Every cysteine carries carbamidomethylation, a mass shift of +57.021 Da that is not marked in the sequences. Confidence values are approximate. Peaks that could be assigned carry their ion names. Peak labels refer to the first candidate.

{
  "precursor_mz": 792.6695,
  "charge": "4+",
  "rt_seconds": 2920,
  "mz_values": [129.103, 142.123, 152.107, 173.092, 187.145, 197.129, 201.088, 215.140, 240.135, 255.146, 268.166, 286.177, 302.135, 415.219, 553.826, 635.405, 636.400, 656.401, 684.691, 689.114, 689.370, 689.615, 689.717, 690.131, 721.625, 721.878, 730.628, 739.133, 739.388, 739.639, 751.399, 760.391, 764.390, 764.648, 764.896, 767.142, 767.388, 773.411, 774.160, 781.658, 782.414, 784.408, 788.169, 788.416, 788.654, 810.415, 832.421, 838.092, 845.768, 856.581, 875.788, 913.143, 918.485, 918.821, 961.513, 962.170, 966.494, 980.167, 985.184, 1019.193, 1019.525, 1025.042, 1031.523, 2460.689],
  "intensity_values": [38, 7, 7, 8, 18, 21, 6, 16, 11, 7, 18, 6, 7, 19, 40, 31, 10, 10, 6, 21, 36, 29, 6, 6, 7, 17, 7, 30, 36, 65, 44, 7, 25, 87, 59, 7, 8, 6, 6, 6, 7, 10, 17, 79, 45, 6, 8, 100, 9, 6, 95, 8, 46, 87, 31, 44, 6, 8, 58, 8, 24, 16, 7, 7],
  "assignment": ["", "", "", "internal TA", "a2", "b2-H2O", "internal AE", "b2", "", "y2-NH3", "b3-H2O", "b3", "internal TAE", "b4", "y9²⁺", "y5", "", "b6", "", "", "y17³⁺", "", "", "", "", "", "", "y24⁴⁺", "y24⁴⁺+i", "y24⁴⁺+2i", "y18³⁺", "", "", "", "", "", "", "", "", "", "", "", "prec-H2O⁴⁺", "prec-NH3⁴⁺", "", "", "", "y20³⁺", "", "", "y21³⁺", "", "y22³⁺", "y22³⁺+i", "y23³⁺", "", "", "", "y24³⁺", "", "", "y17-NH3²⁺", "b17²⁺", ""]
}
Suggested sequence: LTAEKLMEWTSLQNMRETRVDLHLPR - fairly confident, 90%
Mods: none | Chemical formula: C137H227N41O41S2 | Monoisotopic mass: 3166.6380 Da | Precursor mass error: +3.4 ppm | Bond coverage: 9 of 25 | Species: Homo sapiens | Observed mass: 3166.649 Da | Residues whose order the peaks leave open: L1-T2, M7-E8, T10-E17, T18-D21, L22-R26

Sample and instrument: Sample: Homo sapiens. The digest was prepared with trypsin. Note that fragmentation was by HCD.